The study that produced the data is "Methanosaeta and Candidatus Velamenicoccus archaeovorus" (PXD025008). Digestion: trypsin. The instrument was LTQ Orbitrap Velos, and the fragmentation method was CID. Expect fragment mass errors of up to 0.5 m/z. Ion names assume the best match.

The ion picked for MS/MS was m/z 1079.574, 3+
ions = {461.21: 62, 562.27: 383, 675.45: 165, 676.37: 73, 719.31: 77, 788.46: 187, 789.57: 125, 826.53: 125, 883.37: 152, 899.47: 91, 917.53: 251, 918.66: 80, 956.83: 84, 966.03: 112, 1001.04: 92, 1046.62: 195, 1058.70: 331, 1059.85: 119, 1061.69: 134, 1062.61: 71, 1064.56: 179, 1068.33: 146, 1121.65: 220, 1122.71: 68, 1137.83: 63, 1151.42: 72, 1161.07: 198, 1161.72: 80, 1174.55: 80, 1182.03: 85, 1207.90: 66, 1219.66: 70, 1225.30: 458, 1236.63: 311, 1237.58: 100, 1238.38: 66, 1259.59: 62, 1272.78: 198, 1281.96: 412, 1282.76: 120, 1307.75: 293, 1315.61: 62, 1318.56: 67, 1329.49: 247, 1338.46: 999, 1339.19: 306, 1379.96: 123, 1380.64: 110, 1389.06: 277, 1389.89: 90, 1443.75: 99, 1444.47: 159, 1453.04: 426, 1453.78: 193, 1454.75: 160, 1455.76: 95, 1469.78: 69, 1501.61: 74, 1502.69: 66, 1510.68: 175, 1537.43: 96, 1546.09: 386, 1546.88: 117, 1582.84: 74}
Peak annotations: 461.21 = y4; 562.27 = y5; 675.45 = y6; 788.46 = y7; 917.53 = y8; 1064.56 = y9; 1121.65 = y10; 1236.63 = y11; 1307.75 = y12; 1454.75 = y13; 1318.56 = y24(2+); 1174.55 = b11; 1469.78 = b14; 1582.84 = b15; 966.03 = b18(2+); 1001.04 = b19(2+); 1058.70 = b20(2+); 1161.07 = b22(2+); 1225.30 = b23(2+); 1281.96 = b24(2+); 1338.46 = b25(2+); 1389.06 = b26(2+); 1453.04 = b27(2+); 1546.09 = b29(2+); 899.47 = y8-H2O; 1219.66 = y11-NH3; 826.53 = b16-H2O(2+); 1272.78 = b24-H2O(2+); 1329.49 = b25-H2O(2+); 1379.96 = b26-H2O(2+); 1443.75 = b27-H2O(2+); 1046.62 = b10 or y9-H2O; 676.37 = y6 isotope; 918.66 = y8 isotope; 1122.71 = y10 isotope; 1237.58 = y11 isotope; 1455.76 = y13 isotope
Top hit: AQAFLADTEVKPVVLSLFADGFELLTQDAK [confident]
Intensity explained: 72% | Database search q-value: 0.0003 | Precursor neutral mass: 3235.700 Da | Residues the ladder does not order: A1-A6, D7-K11, P12-V14, S16-L17, D28-A29